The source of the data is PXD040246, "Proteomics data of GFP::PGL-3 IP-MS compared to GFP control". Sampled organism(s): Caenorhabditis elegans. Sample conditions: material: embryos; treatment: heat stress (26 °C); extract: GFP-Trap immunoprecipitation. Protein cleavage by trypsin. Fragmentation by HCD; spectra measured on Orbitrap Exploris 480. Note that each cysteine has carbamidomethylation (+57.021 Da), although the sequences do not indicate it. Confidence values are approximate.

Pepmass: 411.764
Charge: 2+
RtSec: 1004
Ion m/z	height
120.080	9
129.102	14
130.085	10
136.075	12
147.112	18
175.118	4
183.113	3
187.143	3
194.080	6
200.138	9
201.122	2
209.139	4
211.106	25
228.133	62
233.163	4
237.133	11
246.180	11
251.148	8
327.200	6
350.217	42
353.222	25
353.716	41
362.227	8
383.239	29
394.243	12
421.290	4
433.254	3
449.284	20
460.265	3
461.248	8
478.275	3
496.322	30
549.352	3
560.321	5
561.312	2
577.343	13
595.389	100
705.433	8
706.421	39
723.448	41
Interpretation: VQVLHVK
Match confidence: confident
Modifications: none; Intensity explained: 84%; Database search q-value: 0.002; From protein: Pre-mRNA-processing factor 19 (prp-19, Q10051); Protein positions: 445-451; Species: Caenorhabditis elegans; Neutral mass: 821.513 Da; Order not shown by the fragments: none
Ions assigned: y5 (595.39), b2 (228.13), VLH internal (350.22), y6-NH3²⁺ (353.72), y6 (723.45), y6-NH3 (706.42), y4 (496.32), y3 (383.24), b2-NH3 (211.11), VLHV internal (449.28), y1 (147.11), y1-H2O (129.10), b5 (577.34), HV internal (237.13), y2 (246.18), y1-NH3 (130.09), a2 (200.14), y6²⁺ (362.23), LH internal (251.15), b3 (327.20), b5-NH3 (560.32), HV-CO internal (209.14), a5 (549.35), QVLH internal (478.28)